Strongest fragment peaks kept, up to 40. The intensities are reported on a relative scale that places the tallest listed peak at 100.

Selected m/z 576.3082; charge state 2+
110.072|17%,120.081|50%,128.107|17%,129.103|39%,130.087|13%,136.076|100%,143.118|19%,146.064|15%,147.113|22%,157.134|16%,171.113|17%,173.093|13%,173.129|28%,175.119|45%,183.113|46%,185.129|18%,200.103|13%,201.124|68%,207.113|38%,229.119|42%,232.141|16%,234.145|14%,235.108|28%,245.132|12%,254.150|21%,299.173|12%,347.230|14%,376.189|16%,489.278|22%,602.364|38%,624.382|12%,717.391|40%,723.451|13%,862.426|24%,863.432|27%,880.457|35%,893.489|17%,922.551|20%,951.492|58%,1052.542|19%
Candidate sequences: {"VTAYDLLSNR": 0.99}
Mods: none | Matched intensity: 61% | Cleavages seen: 7 of 9 | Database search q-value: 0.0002 | Protein: PMS1 protein homolog 1 (PMS1, P54277) | Location: 560-569 | Protein's organism: Homo sapiens | Observed mass: 1150.602 Da
Peak assignments: 136.076 imm Y | 201.124 b2 | 951.492 y8 | 183.113 b2-H2O | 175.119 y1 | 229.119 internal-DL | 717.391 y6 | 207.113 internal-AY-CO | 602.364 y5 | 880.457 y7 | 173.129 a2 | 235.108 internal-AY | 863.432 y7-NH3 | 489.278 y4 | 254.150 b3-H2O | 1052.542 y9 | 173.093 internal-TA

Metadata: Material from Homo sapiens was analysed. Recorded for this sample: strain: HEK293T; material: cells; treatment: bait: NME4. Proteins were subjected to digestion with trypsin. These are HCD spectra acquired on Q Exactive HF.